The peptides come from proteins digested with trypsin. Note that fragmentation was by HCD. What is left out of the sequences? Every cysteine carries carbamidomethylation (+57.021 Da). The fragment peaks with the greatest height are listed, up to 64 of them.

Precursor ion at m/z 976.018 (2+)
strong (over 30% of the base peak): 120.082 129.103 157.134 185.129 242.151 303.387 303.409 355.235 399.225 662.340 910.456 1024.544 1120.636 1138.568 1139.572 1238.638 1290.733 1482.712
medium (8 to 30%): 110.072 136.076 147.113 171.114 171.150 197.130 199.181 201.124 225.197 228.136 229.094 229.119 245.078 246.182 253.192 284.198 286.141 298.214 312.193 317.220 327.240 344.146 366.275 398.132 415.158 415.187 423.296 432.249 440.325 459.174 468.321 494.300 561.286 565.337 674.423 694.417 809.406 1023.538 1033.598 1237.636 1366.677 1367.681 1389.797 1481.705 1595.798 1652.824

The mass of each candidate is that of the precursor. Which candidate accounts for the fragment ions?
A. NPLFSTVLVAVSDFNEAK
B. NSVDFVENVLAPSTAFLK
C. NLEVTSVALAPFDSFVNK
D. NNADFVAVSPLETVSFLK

Answer: D
Counting the matched b and y ions gives 1 for A, 1 for B, 2 for C and 9 for D.

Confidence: confident, 99%
Annotation: 120.082: imm. F; 129.103: y1-H2O; 147.113: y1; 229.094: b2; 398.132: b4-NH3; 415.158: b4; 494.300: y4; 694.417: y6; 1033.598: y9; 1120.636: y10; 1290.733: y12; 1389.797: y13